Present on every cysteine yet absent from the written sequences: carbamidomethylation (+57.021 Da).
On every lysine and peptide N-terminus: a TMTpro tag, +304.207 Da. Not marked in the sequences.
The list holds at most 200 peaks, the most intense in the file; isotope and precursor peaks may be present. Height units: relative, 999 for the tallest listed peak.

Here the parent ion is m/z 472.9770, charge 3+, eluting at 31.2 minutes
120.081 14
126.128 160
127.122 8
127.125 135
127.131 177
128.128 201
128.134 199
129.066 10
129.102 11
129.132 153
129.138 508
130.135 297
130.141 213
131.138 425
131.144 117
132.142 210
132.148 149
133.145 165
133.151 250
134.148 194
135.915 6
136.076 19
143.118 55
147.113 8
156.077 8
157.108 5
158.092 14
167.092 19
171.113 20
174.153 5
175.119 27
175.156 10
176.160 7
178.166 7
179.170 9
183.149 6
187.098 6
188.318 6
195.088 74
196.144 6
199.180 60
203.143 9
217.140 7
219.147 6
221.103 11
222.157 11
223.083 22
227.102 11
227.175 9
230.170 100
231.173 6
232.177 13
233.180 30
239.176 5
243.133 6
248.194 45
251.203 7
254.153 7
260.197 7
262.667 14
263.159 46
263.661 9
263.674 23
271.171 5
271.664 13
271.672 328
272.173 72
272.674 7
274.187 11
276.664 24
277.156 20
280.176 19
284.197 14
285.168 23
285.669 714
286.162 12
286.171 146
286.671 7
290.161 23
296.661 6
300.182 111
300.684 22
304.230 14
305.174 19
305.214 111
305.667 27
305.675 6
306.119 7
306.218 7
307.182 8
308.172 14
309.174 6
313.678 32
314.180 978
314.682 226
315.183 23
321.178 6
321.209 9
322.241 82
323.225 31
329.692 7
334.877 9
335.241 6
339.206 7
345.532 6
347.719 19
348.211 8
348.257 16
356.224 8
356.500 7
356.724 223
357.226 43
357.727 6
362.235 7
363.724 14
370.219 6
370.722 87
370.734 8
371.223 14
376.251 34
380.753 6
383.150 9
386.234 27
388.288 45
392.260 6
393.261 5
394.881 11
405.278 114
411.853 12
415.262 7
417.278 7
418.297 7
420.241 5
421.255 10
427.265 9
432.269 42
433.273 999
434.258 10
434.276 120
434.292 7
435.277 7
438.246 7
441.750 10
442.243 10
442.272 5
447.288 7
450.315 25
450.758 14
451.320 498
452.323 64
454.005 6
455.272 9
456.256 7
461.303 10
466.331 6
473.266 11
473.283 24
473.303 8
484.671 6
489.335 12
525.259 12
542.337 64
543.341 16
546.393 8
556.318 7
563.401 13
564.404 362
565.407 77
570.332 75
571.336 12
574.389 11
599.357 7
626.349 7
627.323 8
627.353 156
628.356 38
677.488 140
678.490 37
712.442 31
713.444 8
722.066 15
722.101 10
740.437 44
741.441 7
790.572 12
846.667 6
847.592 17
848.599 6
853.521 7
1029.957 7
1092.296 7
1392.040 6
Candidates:
1. QHGIILK [firm, 99%]
Chemical formula: C53[13C]14H115N13[15N]4O15
Precursor error: -1.3 ppm
Share of listed intensity explained: 80%
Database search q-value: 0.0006
Observed mass: 1415.909 Da
Fragment matches: 126.128: tag reporter, 127.122: tag reporter, 127.125: tag reporter, 127.131: tag reporter, 128.128: tag reporter, 128.134: tag reporter, 129.132: tag reporter, 129.138: tag reporter, 130.135: tag reporter, 130.141: tag reporter, 131.138: tag reporter, 131.144: tag reporter, 132.142: tag reporter, 132.148: tag reporter, 133.145: tag reporter, 133.151: tag reporter, 134.148: tag reporter, 143.118: internal GI-28, 167.092: internal HG-28, 171.113: internal GI, 195.088: internal HG, 199.180: internal II-28, 227.175: internal II, 276.664: b2-18^2+, 277.156: b2-17^2+, 284.197: internal GII, 285.669: b2^2+, 286.171: b2^2+ isotope, 286.671: b2^2+ 2nd isotope, 305.174: b3-18^2+, 305.214: whole tag, 305.667: b3-17^2+, 305.675: b3-18^2+ isotope, 308.172: internal HGI, 309.174: internal HGI isotope, 314.180: b3^2+, 314.682: b3^2+ isotope, 315.183: b3^2+ 2nd isotope, 370.722: b4^2+, 371.223: b4^2+ isotope, 405.278: a1, 421.255: internal HGII, 427.265: b5^2+, 433.273: b1, 434.276: b1 isotope, 434.292: y1-17, 435.277: b1 2nd isotope, 451.320: y1, 452.323: y1 isotope, 542.337: a2, 543.341: a2 isotope, 546.393: y2-18, 564.404: y2, 565.407: y2 isotope, 570.332: b2, 571.336: b2 isotope, 599.357: a3, 627.353: b3, 628.356: b3 isotope, 677.488: y3, 678.490: y3 isotope, 712.442: a4, 713.444: a4 isotope, 740.437: b4, 741.441: b4 isotope, 790.572: y4, 847.592: y5, 848.599: y5 isotope, 853.521: b5

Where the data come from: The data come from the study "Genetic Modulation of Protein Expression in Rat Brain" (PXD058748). Origin (species): Rattus norvegicus. Experimental condition: material: whole brain. Protease: trypsin. Run on Orbitrap Fusion, fragmented with HCD.